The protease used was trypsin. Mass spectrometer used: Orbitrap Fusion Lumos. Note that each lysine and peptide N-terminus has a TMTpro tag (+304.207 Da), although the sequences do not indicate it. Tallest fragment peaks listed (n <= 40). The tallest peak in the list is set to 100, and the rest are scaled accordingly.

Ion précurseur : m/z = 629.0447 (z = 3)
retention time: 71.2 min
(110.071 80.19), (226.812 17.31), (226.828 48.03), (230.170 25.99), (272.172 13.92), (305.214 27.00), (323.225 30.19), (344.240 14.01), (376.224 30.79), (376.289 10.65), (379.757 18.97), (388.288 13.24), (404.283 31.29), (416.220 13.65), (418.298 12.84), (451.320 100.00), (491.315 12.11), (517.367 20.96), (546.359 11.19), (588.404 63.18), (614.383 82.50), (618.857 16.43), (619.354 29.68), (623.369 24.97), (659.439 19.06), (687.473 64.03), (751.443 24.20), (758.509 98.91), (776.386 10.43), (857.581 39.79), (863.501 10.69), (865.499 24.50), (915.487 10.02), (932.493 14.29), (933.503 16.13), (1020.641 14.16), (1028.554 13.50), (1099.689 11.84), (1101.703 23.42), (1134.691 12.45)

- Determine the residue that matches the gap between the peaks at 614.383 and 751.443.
  For a gap of 137.060, the match is histidine (H), with residue mass 137.059.

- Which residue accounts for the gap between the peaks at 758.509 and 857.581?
  Delta = 99.072; match: valine (V) (residue mass 99.068).

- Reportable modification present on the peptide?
  No, none to report.

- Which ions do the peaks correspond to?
  110.071  Imm-H
305.214  cleaved tag
376.224  y3^2
376.289  a1
404.283  b1
451.320  y1
517.367  b2
588.404  b3
614.383  y2
623.369  precursor-NH3^3
687.473  b4
751.443  y3
758.509  b5
857.581  b6
1020.641  b7
1028.554  y5
1134.691  b8

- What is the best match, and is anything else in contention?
  1. VLAVAVYNHYK: 0.99

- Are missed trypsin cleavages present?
  Zero missed sites.

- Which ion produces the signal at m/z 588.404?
  m/z 588.404 corresponds to b3, i.e. the first 3 residues (VLA), charge 1+.

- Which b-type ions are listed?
  b1, b2, b3, b4, b5, b6, b7 and b8.

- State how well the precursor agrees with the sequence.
  The error is +0.2 ppm, given a calculated m/z of 629.0446.